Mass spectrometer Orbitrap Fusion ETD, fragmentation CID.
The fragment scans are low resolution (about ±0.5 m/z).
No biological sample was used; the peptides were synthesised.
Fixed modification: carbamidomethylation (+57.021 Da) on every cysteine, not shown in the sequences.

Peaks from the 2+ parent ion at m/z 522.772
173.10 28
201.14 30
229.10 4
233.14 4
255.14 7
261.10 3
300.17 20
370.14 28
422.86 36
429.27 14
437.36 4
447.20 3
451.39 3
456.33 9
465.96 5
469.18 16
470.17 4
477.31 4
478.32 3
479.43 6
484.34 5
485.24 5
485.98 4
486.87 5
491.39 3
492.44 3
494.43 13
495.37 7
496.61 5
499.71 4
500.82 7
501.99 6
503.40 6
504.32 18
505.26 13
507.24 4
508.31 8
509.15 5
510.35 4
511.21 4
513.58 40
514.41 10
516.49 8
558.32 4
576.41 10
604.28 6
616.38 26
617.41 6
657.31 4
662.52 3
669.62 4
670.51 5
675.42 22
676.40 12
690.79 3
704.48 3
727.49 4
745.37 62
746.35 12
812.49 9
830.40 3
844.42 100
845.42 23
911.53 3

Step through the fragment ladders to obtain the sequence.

The 2+ precursor at m/z 522.772 corresponds to a neutral mass of 1043.529 Da.

The y ladder begins at 19.018 (water plus a proton) and is read from the C-terminus:
y2 233.14: +214.12 = a mass that would fit D + V, or L/I + T
y3 370.14: +137.00 = H
y4 469.18: +99.04 = V
y5 616.38: +147.20 = F
y6 745.37: +128.99 = E
y7 844.42: +99.05 = V
MH+ - last y ion: 200.12 = a mass that would fit A + E, or L/I + S, or T + V

b series, N-terminal residue first, counted from a proton (1.007):
b2 201.14: +200.13 = a mass that would fit A + E, or L/I + S, or T + V
b3 300.17: +99.03 = V
b4 429.27: +129.10 = E
b5 576.41: +147.14 = F
b6 675.42: +99.01 = V
b7 812.49: +137.07 = H
b8 911.53: +99.04 = V
MH+ minus water minus the last b ion: 115.00 = D

Result: (200.13 Da)VEFVHVD, incomplete where a mass is shown.

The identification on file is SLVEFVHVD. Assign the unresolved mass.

SL weighs 200.116, for the gap of 200.13.
Whole peptide: calculated 1043.529 Da, measured 1043.529.

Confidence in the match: 0.99
Peak identities:
* 173.10 = a2
* 201.14 = b2
* 233.14 = y2
* 300.17 = b3
* 370.14 = y3
* 422.86 = y7^2
* 429.27 = b4
* 456.33 = b8^2
* 469.18 = y4
* 470.17 = y4 M+1
* 513.58 = p-H2O^2
* 558.32 = b5-H2O
* 576.41 = b5
* 616.38 = y5
* 617.41 = y5 M+1
* 657.31 = b6-H2O
* 675.42 = b6
* 676.40 = b6 M+1
* 745.37 = y6
* 746.35 = y6 M+1
* 812.49 = b7
* 844.42 = y7
* 845.42 = y7 M+1
* 911.53 = b8